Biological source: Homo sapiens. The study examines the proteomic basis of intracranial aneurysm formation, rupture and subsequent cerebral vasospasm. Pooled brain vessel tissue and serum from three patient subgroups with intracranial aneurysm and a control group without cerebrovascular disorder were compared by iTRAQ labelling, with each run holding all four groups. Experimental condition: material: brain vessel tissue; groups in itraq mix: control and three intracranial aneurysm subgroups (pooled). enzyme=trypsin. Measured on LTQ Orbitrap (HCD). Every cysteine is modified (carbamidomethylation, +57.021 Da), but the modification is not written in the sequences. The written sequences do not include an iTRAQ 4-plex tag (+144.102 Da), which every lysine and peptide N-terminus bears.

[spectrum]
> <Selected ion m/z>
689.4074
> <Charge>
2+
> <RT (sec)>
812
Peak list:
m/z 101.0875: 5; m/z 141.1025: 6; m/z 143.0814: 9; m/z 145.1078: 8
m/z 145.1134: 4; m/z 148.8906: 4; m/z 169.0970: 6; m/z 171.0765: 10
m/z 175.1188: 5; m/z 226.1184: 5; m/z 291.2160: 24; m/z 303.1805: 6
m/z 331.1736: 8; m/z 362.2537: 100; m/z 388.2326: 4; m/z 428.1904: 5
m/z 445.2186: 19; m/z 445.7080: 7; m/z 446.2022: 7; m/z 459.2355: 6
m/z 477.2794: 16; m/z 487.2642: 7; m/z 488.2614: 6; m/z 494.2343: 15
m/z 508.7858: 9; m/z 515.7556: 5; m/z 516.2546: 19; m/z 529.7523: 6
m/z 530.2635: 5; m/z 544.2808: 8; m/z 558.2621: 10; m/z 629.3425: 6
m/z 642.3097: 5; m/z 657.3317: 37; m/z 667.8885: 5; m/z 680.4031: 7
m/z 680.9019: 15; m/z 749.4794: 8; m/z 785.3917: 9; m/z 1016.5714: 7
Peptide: GENALKDAK
Match confidence: confident, 99%
Mods: only the fixed ones
Calculated monoisotopic mass: 1376.7989 Da
Bond coverage: 7 of 8
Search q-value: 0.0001
Protein: Keratin, type II cytoskeletal 1 (KRT1, P04264)
Species: Homo sapiens
Order not shown by the fragments: G1-E2
Ions assigned: 291.2160 y1, 362.2537 y2, 477.2794 y3, 749.4794 y4, 331.1736 b2, 445.2186 b3, 516.2546 b4, 629.3425 b5, 1016.5714 b7, 508.7858 b7++, 428.1904 b3-NH3, 303.1805 a2, 488.2614 a4, 680.4031 precursor-H2O++, 680.9019 precursor-NH3++, 388.2326 internal KD